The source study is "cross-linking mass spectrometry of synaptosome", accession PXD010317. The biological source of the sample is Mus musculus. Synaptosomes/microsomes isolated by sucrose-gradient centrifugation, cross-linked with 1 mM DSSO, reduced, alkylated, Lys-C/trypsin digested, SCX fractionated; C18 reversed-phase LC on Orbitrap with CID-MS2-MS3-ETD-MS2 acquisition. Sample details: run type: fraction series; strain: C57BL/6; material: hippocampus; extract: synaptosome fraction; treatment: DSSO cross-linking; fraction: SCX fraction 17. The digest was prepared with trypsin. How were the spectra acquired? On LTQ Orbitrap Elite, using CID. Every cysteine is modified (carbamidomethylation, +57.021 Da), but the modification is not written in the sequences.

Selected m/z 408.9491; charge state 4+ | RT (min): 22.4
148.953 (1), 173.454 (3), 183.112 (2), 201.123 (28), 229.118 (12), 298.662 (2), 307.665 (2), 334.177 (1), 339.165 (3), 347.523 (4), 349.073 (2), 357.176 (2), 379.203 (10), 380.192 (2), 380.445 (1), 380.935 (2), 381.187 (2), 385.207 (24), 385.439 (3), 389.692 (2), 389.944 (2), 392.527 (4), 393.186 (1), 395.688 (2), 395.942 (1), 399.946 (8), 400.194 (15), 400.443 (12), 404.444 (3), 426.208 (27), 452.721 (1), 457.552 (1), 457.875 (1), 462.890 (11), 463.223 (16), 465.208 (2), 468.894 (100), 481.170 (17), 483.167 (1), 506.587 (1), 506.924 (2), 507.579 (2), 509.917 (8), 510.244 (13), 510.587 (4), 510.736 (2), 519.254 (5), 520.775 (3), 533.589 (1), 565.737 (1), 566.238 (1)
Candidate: DLQTRDEQNEEKK
Probability correct: 65%
Precursor neutral mass: 1631.767 Da
Identified fragments: 201.123: a(2), 229.118: b(2), 298.662: b(5)-H2O^2+, 307.665: b(5)^2+, 339.165: b(3)-H2O, 357.176: b(3), 380.192: y(12)^4+, 380.445: y(12)^4+ iso1, 392.527: y(9)^3+, 404.444: p-H2O^4+, 426.208: y(10)^3+, 452.721: y(7)^2+, 468.894: y(11)^3+, 506.587: y(12)^3+, 506.924: y(12)^3+ iso1